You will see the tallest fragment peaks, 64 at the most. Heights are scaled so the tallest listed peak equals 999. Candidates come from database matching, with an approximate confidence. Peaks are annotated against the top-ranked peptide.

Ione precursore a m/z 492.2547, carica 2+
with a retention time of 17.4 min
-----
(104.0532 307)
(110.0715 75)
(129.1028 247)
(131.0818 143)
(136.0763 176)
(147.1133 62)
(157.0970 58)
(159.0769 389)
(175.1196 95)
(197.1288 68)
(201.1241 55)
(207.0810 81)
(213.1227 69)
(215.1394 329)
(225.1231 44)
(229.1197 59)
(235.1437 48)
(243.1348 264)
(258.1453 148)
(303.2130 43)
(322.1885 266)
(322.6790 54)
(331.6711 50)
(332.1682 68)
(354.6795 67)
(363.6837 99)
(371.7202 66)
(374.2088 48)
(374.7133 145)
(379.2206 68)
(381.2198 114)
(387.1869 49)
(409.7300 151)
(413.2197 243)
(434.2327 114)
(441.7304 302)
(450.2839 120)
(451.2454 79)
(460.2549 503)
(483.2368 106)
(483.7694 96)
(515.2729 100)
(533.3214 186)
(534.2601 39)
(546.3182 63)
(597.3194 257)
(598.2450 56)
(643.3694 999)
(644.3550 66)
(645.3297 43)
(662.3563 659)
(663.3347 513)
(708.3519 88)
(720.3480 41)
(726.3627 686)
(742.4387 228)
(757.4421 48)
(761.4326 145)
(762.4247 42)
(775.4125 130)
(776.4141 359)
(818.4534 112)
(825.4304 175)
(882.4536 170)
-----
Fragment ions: {"y5": 726.3627, "precursor-CH4SO++": 460.2549, "b2": 159.0769, "imm M": 104.0532, "y7++": 441.7304, "y4": 597.3194, "y1-H2O": 129.1028, "y6++": 413.2197, "y4-CH4SO": 533.3214, "y6": 825.4304, "y7": 882.4536, "y7-CH4SO++": 409.7300, "b3": 258.1453, "y6-CH4SO": 761.4326, "a2": 131.0818, "y3": 450.2839, "y6-CH4SO++": 381.2198, "y7-CH4SO": 818.4534, "y5++": 363.6837, "y5-H2O": 708.3519, "y5-H2O++": 354.6795, "y1": 147.1133, "b4": 387.1869, "y2": 303.2130}
ID: TGVEM(ox)FRK
Posterior probability: 99%
Mods: oxidation on M5
Molecular formula: C42H70N12O13S
Theoretical neutral mass: 982.4906 Da
Measured neutral mass: 982.495 Da
Order not fixed by the main ion series: none

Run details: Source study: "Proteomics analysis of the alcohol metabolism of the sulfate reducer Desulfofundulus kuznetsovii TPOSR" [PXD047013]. This one is from Desulfofundulus sp. TPOSR. Sample conditions: strain: TPOSR (DSM 110707); genome: GCF_011393055.1; material: cells; treatment: lactate (20 mM) as electron donor; time: mid-exponential phase. The proteins had been digested by trypsin. Mass spectrometer Orbitrap Exploris 480, fragmentation HCD.